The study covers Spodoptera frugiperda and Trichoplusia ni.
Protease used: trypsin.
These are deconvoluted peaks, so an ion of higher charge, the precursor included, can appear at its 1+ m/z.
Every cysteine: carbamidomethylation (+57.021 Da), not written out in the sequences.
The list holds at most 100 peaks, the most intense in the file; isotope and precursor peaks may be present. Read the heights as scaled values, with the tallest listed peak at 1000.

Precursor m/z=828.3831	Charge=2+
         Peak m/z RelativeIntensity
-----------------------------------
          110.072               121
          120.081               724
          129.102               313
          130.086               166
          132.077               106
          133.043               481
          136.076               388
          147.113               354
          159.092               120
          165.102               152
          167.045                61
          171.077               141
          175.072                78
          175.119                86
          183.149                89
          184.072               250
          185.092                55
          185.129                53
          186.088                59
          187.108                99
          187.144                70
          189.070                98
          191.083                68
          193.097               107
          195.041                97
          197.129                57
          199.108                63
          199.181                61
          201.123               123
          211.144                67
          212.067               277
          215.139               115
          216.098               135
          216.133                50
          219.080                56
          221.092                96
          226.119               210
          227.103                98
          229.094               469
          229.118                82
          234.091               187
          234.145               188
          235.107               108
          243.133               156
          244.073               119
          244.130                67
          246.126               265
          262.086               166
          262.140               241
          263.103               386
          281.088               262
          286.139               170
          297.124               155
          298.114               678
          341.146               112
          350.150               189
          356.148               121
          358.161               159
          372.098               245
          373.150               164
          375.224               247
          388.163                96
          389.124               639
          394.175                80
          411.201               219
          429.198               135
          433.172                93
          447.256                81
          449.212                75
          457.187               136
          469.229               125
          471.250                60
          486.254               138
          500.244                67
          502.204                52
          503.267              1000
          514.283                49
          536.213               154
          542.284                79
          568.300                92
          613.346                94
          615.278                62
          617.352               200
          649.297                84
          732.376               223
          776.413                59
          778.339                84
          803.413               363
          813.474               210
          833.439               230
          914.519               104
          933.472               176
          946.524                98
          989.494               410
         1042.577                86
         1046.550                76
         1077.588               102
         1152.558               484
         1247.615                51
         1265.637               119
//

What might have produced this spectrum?
CTFDDALGSLENVSK (99%)

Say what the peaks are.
{"120.081": "immonium F", "129.102": "y1-H2O", "130.086": "y1-NH3", "133.043": "a1", "147.113": "y1", "216.133": "y2-H2O", "234.091": "a2", "234.145": "y2", "244.073": "b2-H2O", "262.086": "b2", "447.256": "y4", "776.413": "y7", "833.439": "y8", "946.524": "y9", "1247.615": "y12"}